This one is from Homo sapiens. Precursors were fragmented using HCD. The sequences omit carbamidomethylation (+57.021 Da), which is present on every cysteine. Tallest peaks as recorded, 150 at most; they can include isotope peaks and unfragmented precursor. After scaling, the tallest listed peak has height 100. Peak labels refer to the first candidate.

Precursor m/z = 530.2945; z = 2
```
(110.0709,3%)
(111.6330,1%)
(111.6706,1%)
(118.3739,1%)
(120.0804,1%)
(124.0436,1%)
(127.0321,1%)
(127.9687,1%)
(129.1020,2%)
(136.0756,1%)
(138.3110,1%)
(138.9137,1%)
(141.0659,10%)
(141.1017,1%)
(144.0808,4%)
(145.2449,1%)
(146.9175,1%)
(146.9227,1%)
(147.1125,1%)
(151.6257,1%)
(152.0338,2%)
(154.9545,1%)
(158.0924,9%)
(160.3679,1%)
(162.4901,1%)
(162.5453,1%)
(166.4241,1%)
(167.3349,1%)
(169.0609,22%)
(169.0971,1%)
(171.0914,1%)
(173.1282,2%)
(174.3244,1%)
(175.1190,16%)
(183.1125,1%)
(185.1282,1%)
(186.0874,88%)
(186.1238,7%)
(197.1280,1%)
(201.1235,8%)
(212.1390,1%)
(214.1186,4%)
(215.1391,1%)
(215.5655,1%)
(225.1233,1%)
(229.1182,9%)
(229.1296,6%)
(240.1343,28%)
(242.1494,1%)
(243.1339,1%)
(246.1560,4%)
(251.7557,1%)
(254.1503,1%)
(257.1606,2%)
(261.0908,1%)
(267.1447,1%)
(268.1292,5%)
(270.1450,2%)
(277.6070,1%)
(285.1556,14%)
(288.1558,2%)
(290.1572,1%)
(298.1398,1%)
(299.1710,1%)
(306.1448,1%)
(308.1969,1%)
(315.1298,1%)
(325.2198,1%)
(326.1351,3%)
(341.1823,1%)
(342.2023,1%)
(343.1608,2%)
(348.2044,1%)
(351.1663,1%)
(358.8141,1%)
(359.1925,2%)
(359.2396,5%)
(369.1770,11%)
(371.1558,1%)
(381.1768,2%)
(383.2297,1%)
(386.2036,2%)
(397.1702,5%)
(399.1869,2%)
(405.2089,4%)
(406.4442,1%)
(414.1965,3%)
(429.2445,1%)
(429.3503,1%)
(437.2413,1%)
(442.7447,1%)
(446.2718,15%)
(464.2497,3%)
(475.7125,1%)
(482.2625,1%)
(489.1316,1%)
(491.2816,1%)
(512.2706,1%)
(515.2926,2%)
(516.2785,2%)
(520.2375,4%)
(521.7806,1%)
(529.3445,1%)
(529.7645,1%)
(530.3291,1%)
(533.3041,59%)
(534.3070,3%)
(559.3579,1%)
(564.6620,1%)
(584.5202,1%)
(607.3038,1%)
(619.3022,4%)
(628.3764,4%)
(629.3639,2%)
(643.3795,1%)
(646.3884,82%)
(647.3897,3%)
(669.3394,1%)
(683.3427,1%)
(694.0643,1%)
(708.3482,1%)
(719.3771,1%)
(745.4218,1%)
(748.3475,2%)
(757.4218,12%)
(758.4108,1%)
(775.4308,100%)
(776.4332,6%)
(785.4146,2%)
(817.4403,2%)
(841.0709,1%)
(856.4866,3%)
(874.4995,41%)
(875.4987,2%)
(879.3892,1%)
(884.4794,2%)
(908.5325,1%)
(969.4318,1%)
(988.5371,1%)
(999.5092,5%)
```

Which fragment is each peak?
* 175.12 = y1 +R
* 246.16 = y2 +A
* 359.24 = y3 +L
* 446.27 = y4 +S
* 533.30 = y5 +S
* 646.39 = y6 +L
* 775.43 = y7 +E
* 874.50 = y8 +V
* 988.54 = y9 +N
* 186.09 = b2 +AN
* 285.16 = b3 +V
* 414.20 = b4 +E
* 229.13 = y2-17
* 429.24 = y4-17
* 515.29 = y5-18
* 516.28 = y5-17
* 628.38 = y6-18
* 629.36 = y6-17
* 757.42 = y7-18
* 758.41 = y7-17
* 856.49 = y8-18
* 169.06 = b2-17
* 267.14 = b3-18
* 268.13 = b3-17
* 397.17 = b4-17
* 683.34 = b7-18
* 158.09 = a2
* 257.16 = a3
* 386.20 = a4
* 521.78 = precursor-17^2
* 173.13 = LS-28 internal
* 183.11 = LS-18 internal
* 185.13 = LA internal
* 186.12 = NV-28 internal
* 201.12 = LS internal
* 214.12 = NV internal
* 215.14 = EL-28 internal
* 225.12 = EL-18 internal
* 229.12 = VE internal
* 243.13 = EL internal
* 270.15 = LSS-18 internal
* 288.16 = LSS internal
* 342.20 = VEL internal
* 343.16 = NVE internal
* 359.19 = SSLA internal
* 534.31 = y5+i
* 647.39 = y6+i
* 776.43 = y7+i
* 875.50 = y8+i

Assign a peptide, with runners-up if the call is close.
ANVELSSLAR, probability 0.99

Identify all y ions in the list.
y1, y2, y3, y4, y5, y6, y7, y8 and y9.

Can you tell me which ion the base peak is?
That peak, m/z 775.4308, is y7: the last 7 residues (ELSSLAR), charge 1+.